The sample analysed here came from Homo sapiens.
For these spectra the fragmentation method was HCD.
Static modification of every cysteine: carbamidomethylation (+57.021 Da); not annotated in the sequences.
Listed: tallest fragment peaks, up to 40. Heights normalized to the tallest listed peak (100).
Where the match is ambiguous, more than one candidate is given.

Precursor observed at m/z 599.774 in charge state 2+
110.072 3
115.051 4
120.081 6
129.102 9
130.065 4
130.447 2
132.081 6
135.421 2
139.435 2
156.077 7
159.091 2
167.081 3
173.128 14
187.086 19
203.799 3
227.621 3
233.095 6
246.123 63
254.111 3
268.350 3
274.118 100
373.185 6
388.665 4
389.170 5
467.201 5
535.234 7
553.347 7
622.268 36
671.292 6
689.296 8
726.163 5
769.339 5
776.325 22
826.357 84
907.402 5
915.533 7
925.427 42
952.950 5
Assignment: SWVGFSGGQHH
Confidence: high, 99%
Formula: C54H71N17O15
Calculated monoisotopic mass: 1197.5316 Da
Explained intensity: 70%
Source protein: Regulator of chromosome condensation (RCC1, P18754)
Protein positions: 295-305
Species: Homo sapiens
Residues the ladder does not order: S1-W2, G7-H10
Annotation: 156.08 (y(1)), 535.23 (y(5)), 622.27 (y(6)), 769.34 (y(7)), 826.36 (y(8)), 925.43 (y(9)), 274.12 (b(2)), 373.19 (b(3)), 246.12 (a(2)), 115.05 (int. GG), 110.07 (immonium H), 120.08 (immonium F), 159.09 (immonium W)